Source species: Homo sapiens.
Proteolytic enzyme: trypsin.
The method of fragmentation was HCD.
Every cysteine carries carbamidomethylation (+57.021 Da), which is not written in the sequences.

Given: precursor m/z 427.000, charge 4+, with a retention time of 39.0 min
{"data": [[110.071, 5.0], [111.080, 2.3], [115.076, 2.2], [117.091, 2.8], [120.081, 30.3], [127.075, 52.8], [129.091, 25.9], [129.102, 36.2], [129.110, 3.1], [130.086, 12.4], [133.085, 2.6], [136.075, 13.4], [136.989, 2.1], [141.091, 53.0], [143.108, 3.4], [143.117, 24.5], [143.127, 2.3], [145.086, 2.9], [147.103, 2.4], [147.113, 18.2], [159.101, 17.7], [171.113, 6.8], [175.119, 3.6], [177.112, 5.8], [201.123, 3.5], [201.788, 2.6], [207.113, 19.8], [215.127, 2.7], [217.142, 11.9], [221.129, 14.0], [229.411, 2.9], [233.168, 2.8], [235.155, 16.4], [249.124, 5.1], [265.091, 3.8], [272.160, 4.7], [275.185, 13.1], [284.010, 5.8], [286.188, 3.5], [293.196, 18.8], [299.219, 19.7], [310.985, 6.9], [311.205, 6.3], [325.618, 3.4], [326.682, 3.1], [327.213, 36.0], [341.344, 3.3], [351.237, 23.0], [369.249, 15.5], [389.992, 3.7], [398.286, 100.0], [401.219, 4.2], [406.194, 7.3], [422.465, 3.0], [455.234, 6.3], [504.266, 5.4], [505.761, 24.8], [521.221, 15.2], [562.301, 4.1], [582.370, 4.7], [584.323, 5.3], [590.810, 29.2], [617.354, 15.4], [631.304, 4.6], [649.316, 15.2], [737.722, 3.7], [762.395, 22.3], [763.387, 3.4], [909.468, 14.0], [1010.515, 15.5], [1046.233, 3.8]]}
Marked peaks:
y1-H2O+ 129.10
b3+ 327.21
Imm-F 120.08
y11++ 590.81
y9++ 505.76
y7+ 762.40
a3+ 299.22
y1+ 147.11
y9+ 1010.52
int. GLVV 369.25
y6+ 649.32
y5+ 521.22
y8+ 909.47
y1-NH3+ 130.09
y4+ 406.19
y8++ 455.23
b6+ 582.37
int. GIT 272.16
y6-H2O+ 631.30
y10++ 562.30
Peptide: RGLVVGITFIKDSGDK (0.90)
Elemental formula: C76H129N21O23
Share of listed intensity explained: 38%
Species: Homo sapiens
Measured neutral mass: 1703.971 Da